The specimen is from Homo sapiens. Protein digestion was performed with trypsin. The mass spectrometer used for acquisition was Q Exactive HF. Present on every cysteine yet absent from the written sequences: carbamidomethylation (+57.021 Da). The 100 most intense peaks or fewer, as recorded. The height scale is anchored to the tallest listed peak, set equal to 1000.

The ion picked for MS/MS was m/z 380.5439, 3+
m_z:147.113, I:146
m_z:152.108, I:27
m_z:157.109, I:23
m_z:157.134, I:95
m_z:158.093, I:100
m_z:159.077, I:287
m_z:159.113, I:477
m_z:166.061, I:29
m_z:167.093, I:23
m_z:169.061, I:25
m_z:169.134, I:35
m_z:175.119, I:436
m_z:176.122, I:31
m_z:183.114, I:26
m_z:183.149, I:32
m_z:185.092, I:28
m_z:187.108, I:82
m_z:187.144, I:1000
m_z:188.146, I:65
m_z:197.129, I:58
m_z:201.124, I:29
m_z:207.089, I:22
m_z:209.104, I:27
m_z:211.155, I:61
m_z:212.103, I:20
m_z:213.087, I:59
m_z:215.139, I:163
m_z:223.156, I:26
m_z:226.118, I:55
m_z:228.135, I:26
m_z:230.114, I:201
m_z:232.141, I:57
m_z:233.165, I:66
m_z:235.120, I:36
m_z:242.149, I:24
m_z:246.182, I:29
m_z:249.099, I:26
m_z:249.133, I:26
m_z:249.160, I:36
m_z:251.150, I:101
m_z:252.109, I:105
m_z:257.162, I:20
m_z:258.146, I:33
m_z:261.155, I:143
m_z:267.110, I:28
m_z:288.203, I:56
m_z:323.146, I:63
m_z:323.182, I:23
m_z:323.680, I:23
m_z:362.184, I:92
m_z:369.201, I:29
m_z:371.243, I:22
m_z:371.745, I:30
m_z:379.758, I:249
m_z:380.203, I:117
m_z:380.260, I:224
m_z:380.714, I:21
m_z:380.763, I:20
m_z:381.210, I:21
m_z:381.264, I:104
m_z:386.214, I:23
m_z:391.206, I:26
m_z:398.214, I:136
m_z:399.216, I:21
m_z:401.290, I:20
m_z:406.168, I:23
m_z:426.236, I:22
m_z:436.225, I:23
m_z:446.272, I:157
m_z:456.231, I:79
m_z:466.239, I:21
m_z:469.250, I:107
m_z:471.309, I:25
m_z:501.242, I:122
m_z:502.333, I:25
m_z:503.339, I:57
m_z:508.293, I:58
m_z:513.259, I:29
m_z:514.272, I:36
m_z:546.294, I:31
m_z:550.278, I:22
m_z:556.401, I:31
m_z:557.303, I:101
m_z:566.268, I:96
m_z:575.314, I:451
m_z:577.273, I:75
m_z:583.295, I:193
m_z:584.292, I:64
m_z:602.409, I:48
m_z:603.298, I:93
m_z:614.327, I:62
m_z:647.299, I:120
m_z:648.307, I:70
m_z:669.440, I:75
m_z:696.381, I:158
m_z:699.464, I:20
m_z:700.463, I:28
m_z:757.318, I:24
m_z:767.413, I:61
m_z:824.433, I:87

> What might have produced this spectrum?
{"TLTGALNAHNK": 0.99}

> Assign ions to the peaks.
y1+ = 147.113; a2+ = 187.144; a2+ isotope = 188.146; b2-H2O+ = 197.129; int. TGA-H2O = 212.103; b2+ = 215.139; int. TGA = 230.114; int. GAL = 242.149; y2+ = 261.155; int. NAH = 323.146; y3-H2O+ = 380.203; y3+ = 398.214; y3+ isotope = 399.216; b5-H2O+ = 426.236; y4+ = 469.250; y5-NH3+ = 566.268; y5+ = 583.295; y6+ = 696.381; y7+ = 767.413; y8+ = 824.433

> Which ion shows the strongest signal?
The peak at m/z 187.144 is a2+: the first 2 residues (TL), charge 1+, minus CO.